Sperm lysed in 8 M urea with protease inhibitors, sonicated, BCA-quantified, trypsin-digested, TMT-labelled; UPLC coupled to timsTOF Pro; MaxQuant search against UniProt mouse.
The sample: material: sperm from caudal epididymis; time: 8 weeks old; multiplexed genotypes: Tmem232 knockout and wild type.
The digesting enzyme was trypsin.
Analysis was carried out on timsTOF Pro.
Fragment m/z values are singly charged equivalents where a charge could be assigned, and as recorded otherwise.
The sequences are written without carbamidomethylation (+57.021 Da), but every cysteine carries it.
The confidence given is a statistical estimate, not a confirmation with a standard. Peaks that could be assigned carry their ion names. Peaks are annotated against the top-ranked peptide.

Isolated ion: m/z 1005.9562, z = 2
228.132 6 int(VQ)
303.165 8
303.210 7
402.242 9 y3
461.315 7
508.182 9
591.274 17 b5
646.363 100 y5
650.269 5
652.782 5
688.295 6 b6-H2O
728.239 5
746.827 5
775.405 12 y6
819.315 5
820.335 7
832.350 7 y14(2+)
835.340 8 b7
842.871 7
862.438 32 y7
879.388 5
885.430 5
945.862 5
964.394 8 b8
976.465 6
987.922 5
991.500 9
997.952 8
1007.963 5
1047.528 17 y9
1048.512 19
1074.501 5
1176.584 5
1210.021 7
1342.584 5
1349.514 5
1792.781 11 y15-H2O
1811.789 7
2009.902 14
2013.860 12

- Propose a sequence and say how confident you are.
  SLFNEDEEGQSEPFVQR
Est. probability: 99%